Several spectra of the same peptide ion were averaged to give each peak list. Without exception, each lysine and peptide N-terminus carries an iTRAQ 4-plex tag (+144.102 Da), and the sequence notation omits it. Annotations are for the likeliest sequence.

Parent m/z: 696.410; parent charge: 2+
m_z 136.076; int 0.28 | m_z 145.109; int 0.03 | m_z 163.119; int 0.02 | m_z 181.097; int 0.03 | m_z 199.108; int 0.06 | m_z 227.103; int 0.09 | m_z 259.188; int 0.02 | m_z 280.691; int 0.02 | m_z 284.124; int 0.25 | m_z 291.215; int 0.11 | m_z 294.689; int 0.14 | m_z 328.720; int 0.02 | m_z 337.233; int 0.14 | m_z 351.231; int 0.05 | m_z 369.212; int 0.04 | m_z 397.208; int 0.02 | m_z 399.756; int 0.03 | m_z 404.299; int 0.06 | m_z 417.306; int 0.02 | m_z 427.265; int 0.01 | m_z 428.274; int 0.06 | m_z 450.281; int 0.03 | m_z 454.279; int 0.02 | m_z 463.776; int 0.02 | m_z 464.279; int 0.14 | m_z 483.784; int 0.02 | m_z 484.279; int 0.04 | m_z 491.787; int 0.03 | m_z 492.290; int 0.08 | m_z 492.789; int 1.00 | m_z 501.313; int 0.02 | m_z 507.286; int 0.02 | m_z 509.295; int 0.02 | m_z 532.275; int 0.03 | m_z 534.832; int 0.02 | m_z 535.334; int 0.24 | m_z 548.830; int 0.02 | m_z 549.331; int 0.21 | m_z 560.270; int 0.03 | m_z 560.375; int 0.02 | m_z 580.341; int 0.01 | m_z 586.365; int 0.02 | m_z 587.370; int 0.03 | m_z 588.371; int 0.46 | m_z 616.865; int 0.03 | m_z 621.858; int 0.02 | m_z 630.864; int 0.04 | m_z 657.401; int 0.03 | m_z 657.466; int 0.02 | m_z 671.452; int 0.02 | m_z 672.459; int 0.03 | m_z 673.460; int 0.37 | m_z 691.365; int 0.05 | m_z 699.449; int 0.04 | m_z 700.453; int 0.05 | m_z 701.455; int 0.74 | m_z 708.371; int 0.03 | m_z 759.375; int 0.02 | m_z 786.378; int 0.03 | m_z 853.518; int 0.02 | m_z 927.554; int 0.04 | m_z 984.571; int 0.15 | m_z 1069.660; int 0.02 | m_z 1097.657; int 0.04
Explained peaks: {"691.37": "y6", "417.31": "b1 +K", "588.37": "b3 +GN", "701.46": "b4 +I", "399.76": "b5 2+ +P", "927.55": "b6 +E", "464.28": "b6 2+", "984.57": "b7 +G", "492.79": "b7 2+", "1097.66": "b8 +L", "549.33": "b8 2+", "630.86": "b9 2+ +Y", "483.78": "b7-H2O 2+", "484.28": "b7-NH3 2+", "621.86": "b9-H2O 2+", "560.38": "a3", "673.46": "a4", "1069.66": "a8", "199.11": "int. PE-CO", "227.10": "int. PE", "284.12": "int. PEG", "397.21": "int. IPEG", "560.27": "int. PEGLY", "136.08": "Imm-Y", "145.11": "cleaved tag"}
Possible identities:
1. KGNIPEGLYL	high, 99%
Chemical formula: C59[13C]6H106N14[15N]2O17 | Matched intensity: 72% | Bonds covered: 8 of 9

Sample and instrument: Origin (species): Plasmodium falciparum. Fragmentation type: HCD.